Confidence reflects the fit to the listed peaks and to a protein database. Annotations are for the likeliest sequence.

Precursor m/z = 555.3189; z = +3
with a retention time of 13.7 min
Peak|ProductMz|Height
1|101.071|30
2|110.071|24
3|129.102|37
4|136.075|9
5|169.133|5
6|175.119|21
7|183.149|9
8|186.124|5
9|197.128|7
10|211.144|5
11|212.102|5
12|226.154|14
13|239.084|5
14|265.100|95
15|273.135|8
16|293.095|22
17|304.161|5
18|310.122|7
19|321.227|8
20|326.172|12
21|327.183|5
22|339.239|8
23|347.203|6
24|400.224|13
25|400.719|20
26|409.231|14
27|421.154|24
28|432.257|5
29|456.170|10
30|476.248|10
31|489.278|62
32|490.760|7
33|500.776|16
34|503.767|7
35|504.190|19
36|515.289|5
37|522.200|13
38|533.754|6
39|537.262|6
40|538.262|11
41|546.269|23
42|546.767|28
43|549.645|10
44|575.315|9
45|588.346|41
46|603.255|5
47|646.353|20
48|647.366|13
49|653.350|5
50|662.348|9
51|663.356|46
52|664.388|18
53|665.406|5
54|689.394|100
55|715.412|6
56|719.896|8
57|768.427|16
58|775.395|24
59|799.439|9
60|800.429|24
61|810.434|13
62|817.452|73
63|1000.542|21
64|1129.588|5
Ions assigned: 175.119 y1 +R, 347.203 y3 +TA, 476.248 y4 +E, 575.315 y5 +V, 646.353 y6 +A, 775.395 y7 +E, 1000.542 y9 +PK, 500.776 y9++, 1129.588 y10 +E, 663.356 y12++ +PV, 719.896 y13++ +L, 768.427 y14++ +P, 226.154 b2 +KP, 339.239 b3 +L, 321.227 b3-H2O, 549.645 precursor-NH3+++, 326.172 int PVE
Putative peptide: KPLPVEPKEAVETAR
Match confidence: 0.99
Calculated mass: 1662.9305 Da; Explained intensity: 22%; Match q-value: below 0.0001; Protein: Tetratricopeptide TPR_2 repeat protein (Amuc_0544, B2UP12); Organism: Akkermansia muciniphila; Residues whose order the peaks leave open: P4-V5, P7-K8, T13-A14

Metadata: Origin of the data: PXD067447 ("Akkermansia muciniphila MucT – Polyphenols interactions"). The biological source of the sample is Akkermansia muciniphila ATCC BAA-835. Conditions of this sample: strain: MucT (ATCC BAA-835); material: cells; medium: basal medium; treatment: vehicle control; time: 21 h. Digestion protease: trypsin. Recorded with HCD fragmentation (instrument: Orbitrap Exploris 480).